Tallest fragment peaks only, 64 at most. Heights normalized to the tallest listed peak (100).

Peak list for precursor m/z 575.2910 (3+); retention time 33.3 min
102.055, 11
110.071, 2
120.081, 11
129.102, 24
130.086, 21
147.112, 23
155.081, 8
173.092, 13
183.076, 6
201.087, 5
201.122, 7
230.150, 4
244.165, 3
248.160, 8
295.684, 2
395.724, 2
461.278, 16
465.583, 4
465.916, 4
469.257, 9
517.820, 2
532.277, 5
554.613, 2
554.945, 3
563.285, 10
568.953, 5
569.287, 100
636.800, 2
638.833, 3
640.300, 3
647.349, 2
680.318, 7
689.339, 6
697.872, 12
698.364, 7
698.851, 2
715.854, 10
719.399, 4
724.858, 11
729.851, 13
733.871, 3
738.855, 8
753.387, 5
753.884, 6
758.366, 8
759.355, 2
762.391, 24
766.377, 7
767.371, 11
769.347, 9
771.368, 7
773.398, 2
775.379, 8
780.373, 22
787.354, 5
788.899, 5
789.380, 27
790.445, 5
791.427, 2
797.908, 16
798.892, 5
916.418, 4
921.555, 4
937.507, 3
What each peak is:
y1+ 147.11
y2+ 248.16
y5++ 295.68
y6+ 719.40
y7+ 790.45
y7++ 395.72
y8+ 937.51
y8++ 469.26
y11++ 647.35
y12++ 697.87
y12+++ 465.58
y13++ 762.39
y14++ 797.91
y14+++ 532.28
b2+ 201.09
b7+ 787.35
b13++ 738.86
b14++ 789.38
y1-H2O+ 129.10
y1-NH3+ 130.09
y2-H2O+ 230.15
y11-NH3++ 638.83
y13-H2O++ 753.39
y13-NH3++ 753.88
y14-H2O++ 788.90
b2-H2O+ 183.08
b6-H2O+ 640.30
b7-H2O+ 769.35
b8-H2O+ 916.42
b11-H2O++ 636.80
b12-H2O++ 680.32
b13-H2O++ 729.85
b14-H2O++ 780.37
a1+ 102.06
a2+ 173.09
parent-H2O+++ 569.29
VT internal 201.12
F immonium 120.08
y12+++ M+1 465.92
Best candidate: EAETRAEFAERSVTK - very strong, 99%
Modified residues: none | Calculated mass: 1722.8537 Da | Precursor error: -1.5 ppm | Protein's organism: Homo sapiens | Stretches of unproven order: R5-E7, R11-V13

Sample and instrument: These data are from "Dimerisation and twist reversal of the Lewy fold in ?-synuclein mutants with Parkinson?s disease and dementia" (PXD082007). Sample: Homo sapiens. The peptides result from digestion with trypsin. Ions fragmented via HCD.